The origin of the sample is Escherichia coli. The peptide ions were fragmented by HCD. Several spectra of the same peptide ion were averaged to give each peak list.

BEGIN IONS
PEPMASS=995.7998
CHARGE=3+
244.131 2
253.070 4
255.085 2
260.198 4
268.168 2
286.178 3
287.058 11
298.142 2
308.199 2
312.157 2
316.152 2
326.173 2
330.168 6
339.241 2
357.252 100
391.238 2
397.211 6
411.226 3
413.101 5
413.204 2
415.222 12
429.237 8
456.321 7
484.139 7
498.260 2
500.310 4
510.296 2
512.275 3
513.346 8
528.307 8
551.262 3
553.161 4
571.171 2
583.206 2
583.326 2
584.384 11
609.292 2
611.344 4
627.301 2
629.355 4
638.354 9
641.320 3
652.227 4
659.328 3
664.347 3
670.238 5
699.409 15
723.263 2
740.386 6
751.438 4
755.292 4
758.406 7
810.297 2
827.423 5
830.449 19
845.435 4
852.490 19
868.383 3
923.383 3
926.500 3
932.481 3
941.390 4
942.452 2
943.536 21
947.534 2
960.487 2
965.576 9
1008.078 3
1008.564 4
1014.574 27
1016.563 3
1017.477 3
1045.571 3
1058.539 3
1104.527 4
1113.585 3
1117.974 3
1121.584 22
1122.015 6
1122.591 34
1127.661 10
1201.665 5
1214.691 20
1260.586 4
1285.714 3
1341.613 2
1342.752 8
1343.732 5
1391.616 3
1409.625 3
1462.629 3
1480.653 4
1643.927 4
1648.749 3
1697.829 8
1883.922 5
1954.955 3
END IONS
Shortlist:
1. SEITESNGSSSM(+15.99)ASVC(+57.02)GASLALMDAGVPIK [strong, 90%]
Chemical formula: C121H205N33O48S3; Share of listed intensity explained: 42%; Bonds covered: 13 of 29; Source protein: Polyribonucleotide nucleotidyltransferase (pnp, P05055); Position in protein: 429-458; Order taken from the database: S1-I3, T4-C16, G17-A18, I29-K30
Identified fragments: y3 357.252, y10 1014.574, y9 943.536, y12 1214.691, y8 830.449, y7 699.409, y6 584.384, y11 1127.661, y5 513.346, y14 1342.752, y4 456.321, b3 330.168, y2 260.198, y23-NH3++ 1104.527, y9-NH3 926.500, b4-H2O 413.204, y3-H2O 339.241, b3-H2O 312.157